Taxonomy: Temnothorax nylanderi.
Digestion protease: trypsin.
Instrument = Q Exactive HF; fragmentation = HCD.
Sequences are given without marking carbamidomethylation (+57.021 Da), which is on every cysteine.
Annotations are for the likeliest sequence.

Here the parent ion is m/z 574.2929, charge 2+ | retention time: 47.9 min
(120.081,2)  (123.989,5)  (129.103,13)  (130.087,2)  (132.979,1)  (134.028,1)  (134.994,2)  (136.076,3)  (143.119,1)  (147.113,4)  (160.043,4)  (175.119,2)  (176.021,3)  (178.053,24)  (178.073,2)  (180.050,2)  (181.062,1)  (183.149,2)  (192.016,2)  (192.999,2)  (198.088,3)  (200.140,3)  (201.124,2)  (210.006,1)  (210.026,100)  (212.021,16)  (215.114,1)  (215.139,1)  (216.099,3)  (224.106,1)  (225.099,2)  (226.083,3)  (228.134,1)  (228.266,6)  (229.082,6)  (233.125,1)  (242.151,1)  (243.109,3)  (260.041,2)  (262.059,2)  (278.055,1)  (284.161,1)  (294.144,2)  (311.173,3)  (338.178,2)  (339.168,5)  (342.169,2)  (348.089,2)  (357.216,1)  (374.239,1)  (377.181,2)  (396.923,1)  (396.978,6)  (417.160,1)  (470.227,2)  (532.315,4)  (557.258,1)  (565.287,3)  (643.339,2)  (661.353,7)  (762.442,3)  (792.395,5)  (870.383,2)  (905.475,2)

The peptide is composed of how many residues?
Peptide length = 10 residues.

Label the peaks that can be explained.
y1-H2O at 129.103 | y1-NH3 at 130.087 | y1 at 147.113 | a2 at 215.114 | b2-H2O at 225.099 | b2-NH3 at 226.083 | b2 at 243.109 | b3-H2O at 338.178 | b3-NH3 at 339.168 | y3-NH3 at 357.216 | y3 at 374.239 | y5 at 532.315 | parent-H2O²⁺ at 565.287 | y6-H2O at 643.339 | y6 at 661.353 | y7 at 792.395 | b8-H2O at 870.383 | y8 at 905.475

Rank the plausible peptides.
QNLMEGTNIK
Reliability: 0.99
Other candidates: -

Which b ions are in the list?
b2.

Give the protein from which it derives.
Pheromone-binding protein Gp-9 (LOC112456868, A0A6J1PZX9, Temnothorax curvispinosus), residues 87 to 96; it is shared, with other genes numbering 1.

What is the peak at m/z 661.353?
Identity of m/z 661.353: y6 - the last 6 residues (EGTNIK), charge 1+.

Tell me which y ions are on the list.
y1, y3, y5, y6, y7 and y8.